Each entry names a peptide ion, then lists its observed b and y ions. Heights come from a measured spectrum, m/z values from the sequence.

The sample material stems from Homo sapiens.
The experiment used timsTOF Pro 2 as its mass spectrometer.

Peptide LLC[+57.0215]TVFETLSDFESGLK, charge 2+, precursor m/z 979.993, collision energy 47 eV
404.250: 45 "y4"
488.254: 42 "b4"
587.322: 80 "b5"
680.361: 77 "y6"
734.391: 31 "b6"
795.388: 100 "y7"
882.420: 47 "y8"
964.481: 35 "b8"
995.504: 52 "y9"
1096.552: 48 "y10"
1225.595: 20 "y11"
1372.663: 58 "y12"

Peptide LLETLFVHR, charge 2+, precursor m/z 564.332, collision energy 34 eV
227.175: 8 "b2"
312.178: 11 "y2"
356.218: 6 "b3"
411.246: 18 "y3"
457.266: 7 "b4"
558.315: 62 "y4"
570.350: 3 "b5"
671.399: 39 "y5"
717.418: 3 "b6"
772.446: 54 "y6"
901.489: 100 "y7"
953.545: 2 "b8"
1014.573: 18 "y8"

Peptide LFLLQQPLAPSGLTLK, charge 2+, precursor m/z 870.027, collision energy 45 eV
261.160: 65 "b2"
374.244: 60 "b3"
487.328: 39 "b4"
531.350: 27 "y5"
615.386: 46 "b5"
618.382: 11 "y6"
715.435: 100 "y7"
743.445: 30 "b6"
786.472: 27 "y8"
899.556: 17 "y9"
996.609: 81 "y10"
1024.619: 12 "b9"
1121.672: 14 "b10"
1124.667: 31 "y11"
1252.726: 28 "y12"
1365.810: 17 "y13"
1479.857: 20 "b14"

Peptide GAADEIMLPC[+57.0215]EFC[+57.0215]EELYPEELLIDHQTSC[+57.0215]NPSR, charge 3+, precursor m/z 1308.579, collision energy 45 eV
557.257: 70 "b6"
688.297: 90 "b7"
801.381: 87 "b8"
1201.501: 66 "y10"
1562.178: 81 "y25^2"
1684.240: 100 "y27^2"

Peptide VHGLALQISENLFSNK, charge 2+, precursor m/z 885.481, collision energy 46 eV
294.156: 38 "b3"
348.188: 100 "y3"
407.240: 49 "b4"
478.277: 98 "b5"
495.256: 92 "y4"
591.361: 50 "b6"
608.340: 58 "y5"
719.420: 56 "b7"
722.383: 41 "y6"
832.504: 28 "b8"
851.426: 58 "y7"
938.458: 43 "y8"
1048.579: 99 "b10"
1051.542: 69 "y9"
1162.621: 51 "b11"
1179.600: 27 "y10"
1275.706: 16 "b12"
1292.684: 37 "y11"
1363.722: 72 "y12"
1533.827: 38 "y14"

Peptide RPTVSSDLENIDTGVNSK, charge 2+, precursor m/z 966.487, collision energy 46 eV
348.188: 79 "y3"
504.278: 43 "y5"
605.325: 100 "y6"
720.352: 66 "y7"
743.368: 28 "b7"
856.452: 89 "b8"
1076.522: 45 "y10"
1099.538: 19 "b10"
1327.649: 64 "b12"

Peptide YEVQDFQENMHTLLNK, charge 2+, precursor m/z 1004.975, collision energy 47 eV
261.156: 88 "y2"
293.113: 100 "b2"
374.240: 69 "y3"
392.182: 77 "b3"
487.324: 88 "y4"
520.240: 46 "b4"
588.372: 74 "y5"
635.267: 73 "b5"
725.430: 88 "y6"
782.336: 81 "b6"
856.471: 57 "y7"
910.394: 56 "b7"
970.514: 26 "y8"
1099.556: 97 "y9"
1153.480: 65 "b9"
1227.615: 32 "y10"
1374.683: 23 "y11"
1617.769: 56 "y13"
1635.711: 78 "b13"

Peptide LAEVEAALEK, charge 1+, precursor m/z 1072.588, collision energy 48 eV
314.171: 71 "b3"
542.282: 52 "b5"
759.425: 88 "y7"
797.440: 100 "b8"
888.467: 88 "y8"

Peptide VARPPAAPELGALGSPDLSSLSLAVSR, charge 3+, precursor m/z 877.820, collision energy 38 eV
262.151: 45 "y2"
327.214: 70 "b3"
432.257: 88 "y4"
445.248: 68 "b9^2"
501.790: 11 "b10^2"
530.301: 74 "b11^2"
545.341: 49 "y5"
565.819: 100 "b12^2"
622.362: 73 "b13^2"
622.846: 21 "y12^2"
632.373: 35 "y6"
650.872: 90 "b14^2"
663.394: 63 "b7"
666.362: 43 "y13^2"
694.388: 57 "b15^2"
694.873: 54 "y14^2"
742.915: 36 "b16^2"
745.457: 45 "y7"
751.415: 42 "y15^2"
832.489: 18 "y8"
889.489: 53 "b9"
900.486: 23 "b19^2"
919.521: 54 "y9"
1002.573: 38 "b10"
1059.595: 54 "b11"
1130.632: 35 "b12"
1136.121: 23 "b24^2"
1147.632: 55 "y11"
1185.655: 42 "b25^2"
1244.684: 89 "y12"
1300.737: 40 "b14"
1331.717: 47 "y13"
1388.738: 25 "y14"

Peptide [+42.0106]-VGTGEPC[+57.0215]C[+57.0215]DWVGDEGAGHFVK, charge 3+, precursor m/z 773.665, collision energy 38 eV
199.108: 7 "b2"
246.181: 9 "y2"
357.177: 11 "b4"
393.250: 7 "y3"
422.719: 15 "y8^2"
480.233: 3 "y9^2"
508.743: 18 "y10^2"
530.309: 31 "y4"
558.278: 21 "y11^2"
587.330: 15 "y5"
651.317: 14 "y12^2"
658.367: 10 "y6"
708.831: 11 "y13^2"
715.389: 27 "y7"
743.303: 7 "b7"
788.846: 10 "y14^2"
844.431: 25 "y8"
903.333: 6 "b8"
917.388: 12 "y16^2"
959.458: 27 "y9"
963.873: 3 "b18^2"
1016.480: 100 "y10"
1018.360: 5 "b9"
1037.407: 9 "b19^2"
1060.944: 6 "y19^2"
1086.941: 15 "b20^2"
1115.548: 32 "y11"
1204.440: 4 "b10"
1301.627: 5 "y12"
1303.508: 7 "b11"
1416.654: 4 "y13"
1576.685: 6 "y14"